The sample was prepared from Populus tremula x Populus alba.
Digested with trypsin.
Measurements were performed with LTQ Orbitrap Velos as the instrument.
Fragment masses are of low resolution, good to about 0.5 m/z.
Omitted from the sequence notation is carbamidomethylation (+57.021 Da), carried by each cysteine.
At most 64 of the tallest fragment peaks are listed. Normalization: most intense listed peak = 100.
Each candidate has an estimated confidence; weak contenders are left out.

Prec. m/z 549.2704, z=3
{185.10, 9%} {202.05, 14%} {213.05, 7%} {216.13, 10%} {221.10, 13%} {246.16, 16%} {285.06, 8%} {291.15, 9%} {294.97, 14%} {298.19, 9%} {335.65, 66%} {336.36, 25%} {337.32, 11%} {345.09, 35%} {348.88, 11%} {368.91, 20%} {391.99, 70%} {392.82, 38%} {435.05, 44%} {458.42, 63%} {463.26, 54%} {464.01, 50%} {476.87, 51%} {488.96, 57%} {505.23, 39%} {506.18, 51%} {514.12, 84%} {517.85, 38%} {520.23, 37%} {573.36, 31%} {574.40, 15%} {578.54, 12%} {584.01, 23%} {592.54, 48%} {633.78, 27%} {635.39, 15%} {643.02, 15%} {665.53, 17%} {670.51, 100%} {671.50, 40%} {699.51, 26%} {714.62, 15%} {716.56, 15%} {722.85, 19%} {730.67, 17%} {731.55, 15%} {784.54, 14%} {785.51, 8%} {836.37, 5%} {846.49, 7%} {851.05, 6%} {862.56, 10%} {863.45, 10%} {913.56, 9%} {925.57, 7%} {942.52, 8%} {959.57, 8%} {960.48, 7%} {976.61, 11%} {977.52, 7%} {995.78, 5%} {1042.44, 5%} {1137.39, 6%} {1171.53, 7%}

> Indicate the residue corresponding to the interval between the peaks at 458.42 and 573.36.
gap=114.94; residue=aspartate (D); residue mass=115.03

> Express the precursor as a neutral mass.
(m/z − 1.00728) × 3 = 1644.789 Da.

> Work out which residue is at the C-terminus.
Arginine (R)

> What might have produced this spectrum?
SNNFDGLNNPDIVAR
Conf.: confident
Other candidates: none found

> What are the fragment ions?
246.16 y2, 345.09 y3, 458.42 y4, 573.36 y5, 670.51 y6, 784.54 y7, 506.18 y9++, 592.54 y11++, 722.85 y13++, 202.05 b2, 463.26 b4, 635.39 b6, 862.56 b8, 976.61 b9, 488.96 b9++, 185.10 b2-NH3, 298.19 b3-H2O, 959.57 b9-NH3, 1171.53 b11-NH3, 574.40 y5 iso1, 671.50 y6 iso1, 785.51 y7 iso1, 977.52 b9 iso1

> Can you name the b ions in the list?
b2, b4, b6, b8 and b9.

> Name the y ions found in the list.
y2, y3, y4, y5, y6, y7, y9, y11 and y13.

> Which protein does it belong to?
chitinase (A9PH35, Populus trichocarpa), residues 191 to 205; the same sequence is also encoded elsewhere (other genes: 4).

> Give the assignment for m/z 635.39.
It is b6 at m/z 635.39: the first 6 residues (SNNFDG), charge 1+.